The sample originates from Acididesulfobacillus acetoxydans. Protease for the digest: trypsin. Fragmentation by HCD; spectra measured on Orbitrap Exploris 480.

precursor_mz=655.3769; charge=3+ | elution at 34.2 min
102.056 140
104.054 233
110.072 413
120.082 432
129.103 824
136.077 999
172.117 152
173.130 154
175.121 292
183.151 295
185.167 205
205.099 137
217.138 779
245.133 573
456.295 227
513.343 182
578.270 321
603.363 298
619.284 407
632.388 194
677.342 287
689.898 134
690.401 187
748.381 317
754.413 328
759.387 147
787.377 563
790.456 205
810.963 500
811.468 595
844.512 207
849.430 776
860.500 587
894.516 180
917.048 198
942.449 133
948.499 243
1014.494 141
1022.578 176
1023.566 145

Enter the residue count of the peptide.
Residue count: 16.

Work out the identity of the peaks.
[(136.077, "Y immonium"), (217.138, "a2"), (811.468, "y13²⁺+i"), (860.500, "y14²⁺"), (245.133, "b2"), (810.963, "y13²⁺"), (120.082, "F immonium"), (754.413, "y12²⁺"), (603.363, "y5"), (175.121, "y1"), (104.054, "M immonium"), (456.295, "y4"), (917.048, "y15²⁺"), (632.388, "y10²⁺"), (690.401, "y11²⁺+i"), (894.516, "y7"), (1022.578, "y8"), (102.056, "E immonium"), (689.898, "y11²⁺")]

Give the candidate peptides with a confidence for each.
MLVLEDLKQYKFPALR
Confidence: high
Alternative assignments: -

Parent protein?
AMP-dependent synthetase/ligase (DEACI_2845, A0A8S0WGT2), residues 292 to 307.

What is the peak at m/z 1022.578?
The annotation at m/z 1022.578 is y8, which stands for the last 8 residues (QYKFPALR), charge 1+.